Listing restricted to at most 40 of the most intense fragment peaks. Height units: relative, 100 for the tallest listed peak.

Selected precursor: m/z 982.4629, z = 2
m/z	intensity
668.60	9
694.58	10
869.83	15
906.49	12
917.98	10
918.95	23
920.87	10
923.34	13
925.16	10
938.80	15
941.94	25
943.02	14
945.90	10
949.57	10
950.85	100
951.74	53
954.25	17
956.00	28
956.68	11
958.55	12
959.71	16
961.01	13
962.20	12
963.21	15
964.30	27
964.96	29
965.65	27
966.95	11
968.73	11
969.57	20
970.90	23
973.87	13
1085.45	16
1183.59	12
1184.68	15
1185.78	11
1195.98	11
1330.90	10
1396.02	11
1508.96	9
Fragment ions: 1085.45: y9, 1184.68: y10 +V, 1185.78: y10+i
Top candidate: IKVDNPIVEM[Oxidation]DGDEM[Oxidation]AR, probability 90%
Modifications: oxidation on M10 and oxidation on M15
Molecular formula: C80H134N22O31S2
Error: +4.4 ppm
Explained intensity: 6%
Measured neutral mass: 1962.911 Da
Order not fixed by the main ion series: I1-I7, E9-R17

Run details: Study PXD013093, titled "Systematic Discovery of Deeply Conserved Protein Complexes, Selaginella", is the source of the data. Species of origin: Selaginella moellendorffii. Conditions of this sample: run type: fraction series; material: green tissue; extract: native protein extract, size exclusion chromatography; fraction: SEC fraction 20. The protein sample was treated with trypsin for digestion. Measured on Orbitrap Fusion Lumos. The fragment scans are low resolution (about ±0.5 m/z).